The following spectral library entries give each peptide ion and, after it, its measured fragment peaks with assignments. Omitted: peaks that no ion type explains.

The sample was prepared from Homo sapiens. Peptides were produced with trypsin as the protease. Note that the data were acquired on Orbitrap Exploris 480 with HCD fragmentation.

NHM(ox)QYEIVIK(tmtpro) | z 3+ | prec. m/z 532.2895
<pre>
136.075, 999 = imm(Y)
451.319, 354 = y1
564.403, 221 = y2
819.307, 180 = b6
305.214, 127 = intact tag
527.202, 87 = b4
663.472, 68 = y3
252.108, 66 = b2
932.390, 59 = b7
690.265, 49 = b5
</pre>
Conf.: very high, 99%